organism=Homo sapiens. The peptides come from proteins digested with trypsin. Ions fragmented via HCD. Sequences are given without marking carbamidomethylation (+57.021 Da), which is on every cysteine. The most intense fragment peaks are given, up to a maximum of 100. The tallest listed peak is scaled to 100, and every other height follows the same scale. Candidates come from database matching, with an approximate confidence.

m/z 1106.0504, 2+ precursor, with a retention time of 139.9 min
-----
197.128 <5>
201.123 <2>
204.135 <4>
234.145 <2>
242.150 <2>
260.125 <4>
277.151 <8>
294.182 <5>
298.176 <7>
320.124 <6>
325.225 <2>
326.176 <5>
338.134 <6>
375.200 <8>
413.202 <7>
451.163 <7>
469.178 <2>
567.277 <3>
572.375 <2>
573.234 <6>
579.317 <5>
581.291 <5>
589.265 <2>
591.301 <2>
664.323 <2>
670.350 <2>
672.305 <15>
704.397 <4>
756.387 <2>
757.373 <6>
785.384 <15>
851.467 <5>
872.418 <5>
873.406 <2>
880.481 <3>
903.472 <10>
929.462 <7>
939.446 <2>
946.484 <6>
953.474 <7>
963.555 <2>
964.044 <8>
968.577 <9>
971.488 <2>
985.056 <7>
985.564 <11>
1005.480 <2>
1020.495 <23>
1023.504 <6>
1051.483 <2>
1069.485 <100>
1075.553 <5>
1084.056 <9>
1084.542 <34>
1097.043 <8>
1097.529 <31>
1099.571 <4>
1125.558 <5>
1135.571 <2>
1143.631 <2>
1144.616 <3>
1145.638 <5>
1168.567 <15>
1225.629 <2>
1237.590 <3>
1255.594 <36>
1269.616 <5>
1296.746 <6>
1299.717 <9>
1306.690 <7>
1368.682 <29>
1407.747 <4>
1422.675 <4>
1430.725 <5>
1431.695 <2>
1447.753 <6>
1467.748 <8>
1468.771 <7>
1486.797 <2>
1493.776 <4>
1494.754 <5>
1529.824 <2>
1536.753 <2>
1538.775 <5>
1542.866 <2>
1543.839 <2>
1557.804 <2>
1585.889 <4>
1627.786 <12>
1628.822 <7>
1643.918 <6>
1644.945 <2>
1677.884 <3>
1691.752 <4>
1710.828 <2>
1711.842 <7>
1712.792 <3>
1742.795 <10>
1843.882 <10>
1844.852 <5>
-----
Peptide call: [Carbamyl]-KPVTDCVISVPSFFTDAER
Match probability: 95%
Calculated monoisotopic mass: 2210.0678 Da
Share of listed intensity explained: 47%
Bonds covered: 10 of 18
Source protein: Heat shock protein 105 kDa (HSPH1, Q92598)
Protein positions: 135-153
Species: Homo sapiens
Measured neutral mass: 2210.086 Da
Residues the ladder does not order: P2-V3, P11-D16, A17-R19
Fragment assignments: {"int. PV": 197.128, "int. VT": 201.123, "int. PVT": 298.176, "y3": 375.200, "int. PVTD": 413.202, "b5-NH3": 567.277, "int. PVTDC": 573.234, "int. PVTDCV": 672.305, "y18++": 1020.495, "y9-H2O": 1051.483, "y9": 1069.485, "p-H2O++": 1097.043, "p-NH3++": 1097.529, "b10-NH3": 1125.558, "y10": 1168.567, "y11-H2O": 1237.590, "y11": 1255.594, "y12": 1368.682, "y13": 1467.748, "y14": 1627.786, "y15": 1742.795, "y16": 1843.882}